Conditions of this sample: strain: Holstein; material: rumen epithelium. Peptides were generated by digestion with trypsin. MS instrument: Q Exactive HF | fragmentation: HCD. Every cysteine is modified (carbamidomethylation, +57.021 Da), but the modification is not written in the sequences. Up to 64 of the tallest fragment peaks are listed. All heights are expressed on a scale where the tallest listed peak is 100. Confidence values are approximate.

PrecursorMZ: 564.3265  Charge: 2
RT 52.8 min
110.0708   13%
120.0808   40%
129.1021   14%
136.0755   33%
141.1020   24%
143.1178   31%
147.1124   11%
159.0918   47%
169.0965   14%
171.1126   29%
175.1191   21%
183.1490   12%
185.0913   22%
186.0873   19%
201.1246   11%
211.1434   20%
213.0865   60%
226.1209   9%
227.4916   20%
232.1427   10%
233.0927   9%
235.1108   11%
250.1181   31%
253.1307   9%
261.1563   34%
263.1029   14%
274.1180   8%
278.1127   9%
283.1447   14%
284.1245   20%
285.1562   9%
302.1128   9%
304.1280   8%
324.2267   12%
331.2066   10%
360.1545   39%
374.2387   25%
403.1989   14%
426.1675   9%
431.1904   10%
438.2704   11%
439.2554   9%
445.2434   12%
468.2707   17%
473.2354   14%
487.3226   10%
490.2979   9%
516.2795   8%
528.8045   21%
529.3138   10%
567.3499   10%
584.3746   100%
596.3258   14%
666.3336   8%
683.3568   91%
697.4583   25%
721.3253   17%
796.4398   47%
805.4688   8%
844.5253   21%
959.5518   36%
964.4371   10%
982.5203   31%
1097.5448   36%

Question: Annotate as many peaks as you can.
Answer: {"147.1124": "y1 +K", "261.1563": "y2 +N", "374.2387": "y3 +L", "487.3226": "y4 +L", "584.3746": "y5 +P", "697.4583": "y6 +L", "844.5253": "y7 +F", "959.5518": "y8 +D", "528.8045": "y9^2 +P", "169.0965": "b2 +AP", "284.1245": "b3 +D", "431.1904": "b4 +F", "129.1021": "y1-H2O", "567.3499": "y5-NH3", "141.1020": "a2", "403.1989": "a4", "324.2267": "internal LPL", "360.1545": "internal PDF", "438.2704": "internal PLLN", "473.2354": "internal PDFL", "120.0808": "imm. F"}

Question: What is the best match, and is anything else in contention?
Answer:
  APDFLPLLNK: confident
Further peaks fit a co-eluting peptide: VANYFDWISQHVGR, 3+, precursor 564.61. Ions: b2 171.1126, y1 175.1191, b3 285.1562, y3 331.2066, y5 596.3258, y6 683.3568, y7 796.4398, y8 982.5203, y9 1097.5448